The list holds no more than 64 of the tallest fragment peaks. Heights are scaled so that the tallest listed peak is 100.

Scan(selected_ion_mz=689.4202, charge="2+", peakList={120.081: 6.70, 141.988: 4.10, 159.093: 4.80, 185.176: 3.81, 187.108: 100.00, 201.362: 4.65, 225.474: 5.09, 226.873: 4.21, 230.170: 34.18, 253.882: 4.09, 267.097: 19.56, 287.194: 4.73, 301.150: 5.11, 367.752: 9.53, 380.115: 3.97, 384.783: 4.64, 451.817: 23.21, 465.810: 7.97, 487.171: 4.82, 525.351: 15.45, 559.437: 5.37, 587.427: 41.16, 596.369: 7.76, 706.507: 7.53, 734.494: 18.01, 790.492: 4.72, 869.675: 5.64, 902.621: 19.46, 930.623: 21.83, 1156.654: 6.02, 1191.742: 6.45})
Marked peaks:
187.11  y2 +PA
301.15  y3 +N
587.43  b1 +[TMT6plex]-K[TMT6plex]
734.49  b2 +F
930.62  b4 +PV
465.81  b4^2
1191.74  b6 +FN
596.37  b6^2
559.44  a1
706.51  a2
902.62  a4
120.08  imm. F
230.17  intact tag
Potential peptides:
* [TMT6plex]-K[TMT6plex]FPVFNPA	0.98
Chemical formula: C62[13C]8H106N12[15N]2O14
Theoretical neutral mass: 1376.8222 Da
Intensity explained: 68%
From protein: Aldehyde dehydrogenase 1A1 (ALDH1A1, P00352)
Residues: 37-44
Neutral mass: 1376.826 Da
Residues whose order the peaks leave open: P3-V4, P7-A8

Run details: Source species: Homo sapiens. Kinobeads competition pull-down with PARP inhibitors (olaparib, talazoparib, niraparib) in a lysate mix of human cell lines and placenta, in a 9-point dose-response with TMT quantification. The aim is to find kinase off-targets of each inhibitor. The sample: material: lysate mix of HEK293, K-562, HepG2 cells and placenta; method: kinobeads pull-down, TMT labelled. Proteins were cut into peptides with trypsin.